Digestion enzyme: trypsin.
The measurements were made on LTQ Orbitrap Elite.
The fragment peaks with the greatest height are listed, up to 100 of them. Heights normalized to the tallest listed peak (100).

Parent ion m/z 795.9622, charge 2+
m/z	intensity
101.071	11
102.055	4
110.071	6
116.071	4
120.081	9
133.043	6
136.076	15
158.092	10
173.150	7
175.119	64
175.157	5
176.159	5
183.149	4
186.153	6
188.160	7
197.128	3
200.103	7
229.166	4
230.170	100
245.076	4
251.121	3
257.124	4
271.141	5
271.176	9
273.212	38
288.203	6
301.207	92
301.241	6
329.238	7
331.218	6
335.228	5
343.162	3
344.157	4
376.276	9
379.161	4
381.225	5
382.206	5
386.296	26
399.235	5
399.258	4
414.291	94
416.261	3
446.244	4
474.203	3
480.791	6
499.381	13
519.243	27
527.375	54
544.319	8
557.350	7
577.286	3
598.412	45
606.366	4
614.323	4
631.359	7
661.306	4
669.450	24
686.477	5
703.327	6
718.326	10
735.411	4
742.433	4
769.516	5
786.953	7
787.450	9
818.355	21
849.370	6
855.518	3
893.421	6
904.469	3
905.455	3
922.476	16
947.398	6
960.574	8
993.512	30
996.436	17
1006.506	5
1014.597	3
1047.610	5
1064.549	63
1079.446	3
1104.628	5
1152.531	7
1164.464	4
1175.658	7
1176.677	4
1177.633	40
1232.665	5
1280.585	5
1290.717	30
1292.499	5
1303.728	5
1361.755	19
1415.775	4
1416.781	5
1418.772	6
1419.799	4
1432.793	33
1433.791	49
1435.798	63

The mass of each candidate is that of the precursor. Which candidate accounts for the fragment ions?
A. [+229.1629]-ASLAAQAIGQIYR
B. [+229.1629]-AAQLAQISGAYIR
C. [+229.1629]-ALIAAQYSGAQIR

[+229.1629]-ALIAAQYSGAQIR, candidate C. b and y ion matches: 4 for A, 6 for B and 19 for C.

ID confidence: very high, 99%
Labelled peaks: 230.17 is whole tag, 414.29 is b2, 301.21 is b1, 175.12 is y1, 1064.55 is y10, 527.38 is b3, 598.41 is b4, 1177.63 is y11, 273.21 is a1, 993.51 is y9, 1290.72 is y12, 386.30 is a2, 669.45 is b5, 922.48 is y8, 136.08 is immonium Y, 499.38 is a3, 101.07 is immonium Q, 158.09 is y1-NH3, 787.45 is precursor-NH3^2, 271.18 is y2-NH3, 960.57 is b7, 544.32 is y5, 200.10 is internal AQ, 786.95 is precursor-H2O^2, 1175.66 is b10, 288.20 is y2, 1047.61 is b8, 1303.73 is b11, 1104.63 is b9, 271.14 is internal AAQ, 399.24 is y3-NH3, 614.32 is y6-NH3, 344.16 is internal SGAQ, 257.12 is internal GAQ, 379.16 is internal QYS, 905.46 is y8-NH3, 904.47 is y8-H2O, 416.26 is y3